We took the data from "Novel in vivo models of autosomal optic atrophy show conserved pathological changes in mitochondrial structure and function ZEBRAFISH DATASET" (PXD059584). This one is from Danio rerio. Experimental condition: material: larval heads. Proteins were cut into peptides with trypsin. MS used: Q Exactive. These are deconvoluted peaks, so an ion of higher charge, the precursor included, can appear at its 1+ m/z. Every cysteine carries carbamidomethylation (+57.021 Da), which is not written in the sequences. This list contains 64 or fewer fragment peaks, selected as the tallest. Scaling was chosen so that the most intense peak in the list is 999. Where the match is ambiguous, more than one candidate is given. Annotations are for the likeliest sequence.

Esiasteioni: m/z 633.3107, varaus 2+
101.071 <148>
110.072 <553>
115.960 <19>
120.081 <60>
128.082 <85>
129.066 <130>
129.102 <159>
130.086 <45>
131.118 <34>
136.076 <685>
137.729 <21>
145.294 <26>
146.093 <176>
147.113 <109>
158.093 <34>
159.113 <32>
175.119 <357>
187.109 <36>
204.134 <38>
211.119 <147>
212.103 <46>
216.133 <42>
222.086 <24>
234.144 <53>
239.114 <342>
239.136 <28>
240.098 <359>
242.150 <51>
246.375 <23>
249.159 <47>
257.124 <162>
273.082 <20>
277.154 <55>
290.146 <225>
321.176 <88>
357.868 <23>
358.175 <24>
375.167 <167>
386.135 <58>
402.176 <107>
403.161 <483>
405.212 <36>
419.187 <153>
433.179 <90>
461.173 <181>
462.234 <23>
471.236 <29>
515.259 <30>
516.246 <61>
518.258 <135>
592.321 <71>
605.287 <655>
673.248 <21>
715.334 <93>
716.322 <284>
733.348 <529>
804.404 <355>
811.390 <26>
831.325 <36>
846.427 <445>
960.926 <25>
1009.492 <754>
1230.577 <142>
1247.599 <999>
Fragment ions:
101.071  a1
136.076  immonium Y
158.093  y1-NH3
159.113  int(SV-CO)
175.119  y1
187.109  int(SV)
239.114  b2-H2O
240.098  b2-NH3
242.150  int(LQ)
249.159  int(YL-CO)
257.124  b2
277.154  int(YL)
290.146  y2
358.175  y6-H2O 2+
402.176  b3-H2O
403.161  b3-NH3
405.212  int(QYL)
419.187  y3
515.259  b4-H2O
516.246  b4-NH3
518.258  y4
605.287  y5
715.334  y6-H2O
716.322  y6-NH3
733.348  y6
846.427  y7
1009.492  y8
First choice: QQYLQSVEDR
Confidence in the match: near certain
Formula: C53H84N16O20 | Precursor mass error: +1.6 ppm | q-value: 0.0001 | Neutral mass: 1264.607 Da